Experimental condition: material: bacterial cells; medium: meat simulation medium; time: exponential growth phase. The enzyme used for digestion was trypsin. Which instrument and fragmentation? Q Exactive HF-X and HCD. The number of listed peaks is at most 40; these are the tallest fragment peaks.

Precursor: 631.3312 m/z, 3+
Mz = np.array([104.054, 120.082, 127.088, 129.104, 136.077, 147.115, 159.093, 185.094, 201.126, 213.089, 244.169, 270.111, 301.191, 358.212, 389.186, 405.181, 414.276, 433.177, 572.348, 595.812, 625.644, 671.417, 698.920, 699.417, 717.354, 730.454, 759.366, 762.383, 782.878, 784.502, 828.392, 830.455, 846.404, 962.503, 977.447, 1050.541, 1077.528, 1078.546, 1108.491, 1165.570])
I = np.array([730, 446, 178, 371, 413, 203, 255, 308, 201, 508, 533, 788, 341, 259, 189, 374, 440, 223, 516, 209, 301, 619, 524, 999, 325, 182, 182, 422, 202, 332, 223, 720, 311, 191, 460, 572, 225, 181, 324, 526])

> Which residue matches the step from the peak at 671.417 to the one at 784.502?
Measured gap 113.085 versus residue mass 113.084: a match to leucine or isoleucine (L/I).

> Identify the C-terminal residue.
Lysine, written K.

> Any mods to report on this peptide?
Nope.

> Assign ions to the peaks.
104.054 immonium M, 129.104 y1-H2O, 147.115 y1, 244.169 y2, 358.212 y3, 572.348 y5, 671.417 y6, 759.366 b7, 784.502 y7, 828.392 b8-H2O, 846.404 b8, 977.447 b9, 1108.491 b10

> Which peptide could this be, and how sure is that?
- DRTGLTDSMMIVTINPK | 0.99

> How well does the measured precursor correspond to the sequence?
The error is +9.2 ppm, given a calculated m/z of 631.3254.

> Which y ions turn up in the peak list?
y1, y2, y3, y5, y6 and y7.

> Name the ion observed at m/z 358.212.
That's y3 at m/z 358.212, in other words the last 3 residues (NPK), charge 1+.

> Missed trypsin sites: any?
1 missed: after R2.